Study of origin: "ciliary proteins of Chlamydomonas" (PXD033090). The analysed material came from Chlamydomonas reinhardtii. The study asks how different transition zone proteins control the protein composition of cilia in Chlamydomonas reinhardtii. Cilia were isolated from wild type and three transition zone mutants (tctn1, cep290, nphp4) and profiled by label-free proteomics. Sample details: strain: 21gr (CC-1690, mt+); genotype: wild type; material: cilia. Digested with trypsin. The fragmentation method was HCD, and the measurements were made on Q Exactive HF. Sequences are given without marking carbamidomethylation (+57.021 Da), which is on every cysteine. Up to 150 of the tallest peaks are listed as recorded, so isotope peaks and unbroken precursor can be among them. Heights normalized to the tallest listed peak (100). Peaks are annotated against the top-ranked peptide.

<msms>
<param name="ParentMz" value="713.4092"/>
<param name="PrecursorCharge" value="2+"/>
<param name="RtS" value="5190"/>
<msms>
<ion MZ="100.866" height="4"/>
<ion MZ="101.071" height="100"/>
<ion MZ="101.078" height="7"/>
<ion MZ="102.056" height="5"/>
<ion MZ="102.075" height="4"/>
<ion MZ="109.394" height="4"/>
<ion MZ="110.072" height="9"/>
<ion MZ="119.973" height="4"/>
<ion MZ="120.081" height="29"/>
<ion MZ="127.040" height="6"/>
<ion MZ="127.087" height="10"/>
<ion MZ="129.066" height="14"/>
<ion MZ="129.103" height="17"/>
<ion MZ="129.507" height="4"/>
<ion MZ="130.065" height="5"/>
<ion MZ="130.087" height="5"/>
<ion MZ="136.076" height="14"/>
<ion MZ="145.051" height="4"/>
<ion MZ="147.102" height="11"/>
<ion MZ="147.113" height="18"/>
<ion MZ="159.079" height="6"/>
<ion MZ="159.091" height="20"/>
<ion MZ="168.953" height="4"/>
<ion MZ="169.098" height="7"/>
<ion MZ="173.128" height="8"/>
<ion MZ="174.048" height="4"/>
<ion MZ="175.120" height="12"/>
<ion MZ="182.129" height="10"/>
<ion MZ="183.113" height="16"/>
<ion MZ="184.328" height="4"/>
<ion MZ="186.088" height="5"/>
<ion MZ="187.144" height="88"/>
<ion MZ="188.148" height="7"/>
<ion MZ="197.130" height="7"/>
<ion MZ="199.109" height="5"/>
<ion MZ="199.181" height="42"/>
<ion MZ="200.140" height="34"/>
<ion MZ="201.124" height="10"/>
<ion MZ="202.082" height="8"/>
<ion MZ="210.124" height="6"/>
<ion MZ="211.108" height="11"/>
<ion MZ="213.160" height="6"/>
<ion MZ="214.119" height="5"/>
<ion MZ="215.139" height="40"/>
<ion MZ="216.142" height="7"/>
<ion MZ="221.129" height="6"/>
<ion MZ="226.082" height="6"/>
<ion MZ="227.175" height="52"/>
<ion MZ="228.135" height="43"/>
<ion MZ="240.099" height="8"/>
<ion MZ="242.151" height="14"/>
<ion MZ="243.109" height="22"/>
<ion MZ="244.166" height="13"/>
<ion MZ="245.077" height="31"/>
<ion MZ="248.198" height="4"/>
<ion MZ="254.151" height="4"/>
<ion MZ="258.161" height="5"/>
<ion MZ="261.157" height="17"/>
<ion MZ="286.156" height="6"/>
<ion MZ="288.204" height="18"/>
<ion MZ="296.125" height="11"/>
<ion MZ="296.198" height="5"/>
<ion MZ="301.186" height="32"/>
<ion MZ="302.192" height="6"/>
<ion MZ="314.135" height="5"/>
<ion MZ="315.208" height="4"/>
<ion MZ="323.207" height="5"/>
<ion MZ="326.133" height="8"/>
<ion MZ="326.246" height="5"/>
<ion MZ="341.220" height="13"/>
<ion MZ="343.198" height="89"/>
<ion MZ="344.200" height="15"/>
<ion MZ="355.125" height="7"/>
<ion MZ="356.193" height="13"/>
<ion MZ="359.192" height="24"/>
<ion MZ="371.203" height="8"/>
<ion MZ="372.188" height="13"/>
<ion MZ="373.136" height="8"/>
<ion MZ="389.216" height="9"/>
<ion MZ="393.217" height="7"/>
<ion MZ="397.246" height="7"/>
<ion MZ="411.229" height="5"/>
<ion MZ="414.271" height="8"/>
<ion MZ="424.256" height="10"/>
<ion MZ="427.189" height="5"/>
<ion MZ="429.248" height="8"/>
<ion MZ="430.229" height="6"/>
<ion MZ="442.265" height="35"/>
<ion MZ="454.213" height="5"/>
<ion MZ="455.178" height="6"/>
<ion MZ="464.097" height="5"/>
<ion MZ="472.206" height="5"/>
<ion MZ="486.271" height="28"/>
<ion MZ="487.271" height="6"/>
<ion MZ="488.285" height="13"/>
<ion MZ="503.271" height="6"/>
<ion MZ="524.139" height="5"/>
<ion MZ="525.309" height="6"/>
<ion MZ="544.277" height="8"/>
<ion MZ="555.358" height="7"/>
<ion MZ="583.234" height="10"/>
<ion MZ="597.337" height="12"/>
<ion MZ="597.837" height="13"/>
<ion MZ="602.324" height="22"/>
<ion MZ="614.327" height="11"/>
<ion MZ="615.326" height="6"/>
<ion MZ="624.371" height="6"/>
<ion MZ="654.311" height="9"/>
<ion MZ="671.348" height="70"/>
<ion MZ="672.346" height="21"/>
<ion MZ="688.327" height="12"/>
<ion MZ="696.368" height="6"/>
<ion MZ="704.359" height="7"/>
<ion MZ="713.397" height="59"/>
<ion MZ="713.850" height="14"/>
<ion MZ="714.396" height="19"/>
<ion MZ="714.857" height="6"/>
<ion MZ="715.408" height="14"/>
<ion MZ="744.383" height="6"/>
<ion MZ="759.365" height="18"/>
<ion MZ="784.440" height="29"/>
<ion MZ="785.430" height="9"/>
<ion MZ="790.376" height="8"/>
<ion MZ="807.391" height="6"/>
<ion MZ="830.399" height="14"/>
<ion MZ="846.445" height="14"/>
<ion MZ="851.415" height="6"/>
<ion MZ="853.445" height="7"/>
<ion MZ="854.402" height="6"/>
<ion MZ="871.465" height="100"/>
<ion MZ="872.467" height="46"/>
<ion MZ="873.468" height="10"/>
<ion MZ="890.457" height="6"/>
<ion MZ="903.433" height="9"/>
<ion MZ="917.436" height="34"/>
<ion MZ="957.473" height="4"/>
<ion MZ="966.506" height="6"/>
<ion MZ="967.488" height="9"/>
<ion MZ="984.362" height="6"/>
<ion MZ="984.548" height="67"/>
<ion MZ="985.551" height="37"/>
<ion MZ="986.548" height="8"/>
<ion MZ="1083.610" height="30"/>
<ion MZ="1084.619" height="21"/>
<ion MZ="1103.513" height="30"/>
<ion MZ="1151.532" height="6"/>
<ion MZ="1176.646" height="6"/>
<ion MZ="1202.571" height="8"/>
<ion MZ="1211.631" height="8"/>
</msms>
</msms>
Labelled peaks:
y1 147.113
y2 244.166
y3 301.186
y4 429.248
y5 486.271
y6 614.327
y7 671.348
y8 784.440
y9 871.465
y10 984.548
y11 1083.610
b2 215.139
b3 343.198
b4 442.265
b5 555.358
y1-H2O 129.103
y1-NH3 130.087
y9-H2O 853.445
y12-H2O++ 597.337
y12-NH3++ 597.837
b2-H2O 197.130
b4-H2O 424.256
b6-H2O 624.371
a2 187.144
a3 315.208
a4 414.271
IS-CO internal 173.128
IS-H2O internal 183.113
GQ internal 186.088
QV-CO internal 200.140
IS internal 201.124
VI internal 213.160
QV internal 228.135
LQ internal 242.151
GQG internal 243.109
LQV internal 341.220
LGQG internal 356.193
imm. Q 101.071
imm. Q M+1 102.075
a2 M+1 188.148
b2 M+1 216.142
y3 M+1 302.192
b3 M+1 344.200
y5 M+1 487.271
y6 M+1 615.326
y7 M+1 672.346
y9 M+1 872.467
y9 M+2 873.468
y10 M+1 985.551
y10 M+2 986.548
y11 M+1 1084.619
Top candidate: TLQVISLGQGQGPK, confident, 99%
Modifications: none; Molecular formula: C62H108N18O20; Calculated monoisotopic mass: 1424.7987 Da; Precursor error: +3.6 ppm; From protein: AAA+ ATPase domain-containing protein (CHLRE_02g107350v5, A0A2K3E2Q0); Measured neutral mass: 1424.804 Da; Residues the ladder does not order: T1-L2